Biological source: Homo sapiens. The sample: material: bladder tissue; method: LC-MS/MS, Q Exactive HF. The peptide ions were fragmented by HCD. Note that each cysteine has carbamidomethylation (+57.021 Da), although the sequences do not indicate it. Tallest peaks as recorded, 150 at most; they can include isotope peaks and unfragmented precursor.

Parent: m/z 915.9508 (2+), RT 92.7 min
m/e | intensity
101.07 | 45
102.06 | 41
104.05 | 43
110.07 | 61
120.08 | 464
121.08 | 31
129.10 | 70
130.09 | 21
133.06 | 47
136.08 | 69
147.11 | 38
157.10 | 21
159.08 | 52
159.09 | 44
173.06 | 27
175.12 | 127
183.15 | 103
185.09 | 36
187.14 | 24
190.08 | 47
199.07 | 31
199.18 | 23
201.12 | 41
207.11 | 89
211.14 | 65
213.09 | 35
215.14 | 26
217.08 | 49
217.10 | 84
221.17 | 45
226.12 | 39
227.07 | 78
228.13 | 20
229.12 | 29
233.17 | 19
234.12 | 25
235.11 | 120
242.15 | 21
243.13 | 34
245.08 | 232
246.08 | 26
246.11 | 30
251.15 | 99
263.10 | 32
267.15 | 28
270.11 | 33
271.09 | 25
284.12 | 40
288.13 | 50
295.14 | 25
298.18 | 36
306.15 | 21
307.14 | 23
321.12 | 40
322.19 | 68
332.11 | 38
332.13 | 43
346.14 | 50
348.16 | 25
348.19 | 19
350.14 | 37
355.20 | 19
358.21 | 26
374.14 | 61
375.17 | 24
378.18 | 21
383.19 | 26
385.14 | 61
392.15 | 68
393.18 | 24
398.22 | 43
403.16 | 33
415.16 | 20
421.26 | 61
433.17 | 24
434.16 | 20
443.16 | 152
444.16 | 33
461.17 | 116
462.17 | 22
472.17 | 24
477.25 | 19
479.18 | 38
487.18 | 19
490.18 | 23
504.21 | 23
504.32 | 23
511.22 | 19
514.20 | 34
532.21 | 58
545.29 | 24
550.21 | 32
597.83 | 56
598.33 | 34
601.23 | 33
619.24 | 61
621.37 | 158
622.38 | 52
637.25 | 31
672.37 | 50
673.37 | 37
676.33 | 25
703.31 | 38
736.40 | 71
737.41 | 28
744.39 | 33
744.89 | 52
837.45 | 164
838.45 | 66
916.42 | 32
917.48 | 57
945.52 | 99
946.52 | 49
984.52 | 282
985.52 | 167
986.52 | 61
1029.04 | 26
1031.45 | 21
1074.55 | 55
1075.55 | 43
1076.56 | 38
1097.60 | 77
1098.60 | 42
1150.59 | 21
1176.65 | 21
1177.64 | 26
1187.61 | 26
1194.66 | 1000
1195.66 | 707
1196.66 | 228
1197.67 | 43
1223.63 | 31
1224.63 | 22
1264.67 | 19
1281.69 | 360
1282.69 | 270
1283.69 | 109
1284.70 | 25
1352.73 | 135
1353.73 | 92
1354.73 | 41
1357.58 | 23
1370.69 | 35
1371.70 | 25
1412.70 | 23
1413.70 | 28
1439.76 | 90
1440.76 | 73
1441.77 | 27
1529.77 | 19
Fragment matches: 175.12 = y1 | 322.19 = y2 | 421.26 = y3 | 621.37 = y5 | 736.40 = y6 | 837.45 = y7 | 984.52 = y8 | 1097.60 = y9 | 1194.66 = y10 | 597.83 = y10^2 | 1281.69 = y11 | 1352.73 = y12 | 1439.76 = y13 | 245.08 = b2 | 392.15 = b3 | 479.18 = b4 | 550.21 = b5 | 637.25 = b6 | 1176.65 = y10-18 | 1177.64 = y10-17 | 1264.67 = y11-17 | 227.07 = b2-18 | 374.14 = b3-18 | 461.17 = b4-18 | 532.21 = b5-18 | 619.24 = b6-18 | 102.06 = a1 | 217.08 = a2 | 157.10 = internal-SP-28 | 159.08 = internal-SA | 183.15 = internal-PI-28 | 185.09 = internal-SP | 201.12 = internal-TV | 207.11 = internal-FS-28 | 211.14 = internal-PI | 217.10 = internal-FS-18 | 235.11 = internal-FS | 246.11 = internal-SAS | 263.10 = internal-DF | 288.13 = internal-FSA-18 | 298.18 = internal-SPI | 306.15 = internal-FSA | 350.14 = internal-DFS | 358.21 = internal-PIF | 393.18 = internal-FSAS | 120.08 = imm F | 121.08 = imm F iso1 | 246.08 = b2 iso1 | 462.17 = b4-18 iso1 | 598.33 = y10^2 iso1 | 622.38 = y5 iso1 | 737.41 = y6 iso1 | 838.45 = y7 iso1 | 985.52 = y8 iso1 | 986.52 = y8 iso2 | 1098.60 = y9 iso1 | 1195.66 = y10 iso1 | 1196.66 = y10 iso2 | 1197.67 = y10 iso3 | 1282.69 = y11 iso1 | 1283.69 = y11 iso2 | 1284.70 = y11 iso3 | 1353.73 = y12 iso1 | 1354.73 = y12 iso2 | 1440.76 = y13 iso1 | 1441.77 = y13 iso2
Best hit: EDFSASPIFTDTVVFR 0.99
PTMs: none | Formula: C84H123N19O27 | Share of listed intensity explained: 70% | Bonds covered: 13 of 15 | Protein match: Protein-arginine deiminase type-3 (PADI3, Q9ULW8) | Position in protein: 277-292 | Species: Homo sapiens | Neutral mass: 1829.887 Da | Stretches of unproven order: E1-D2, T12-V13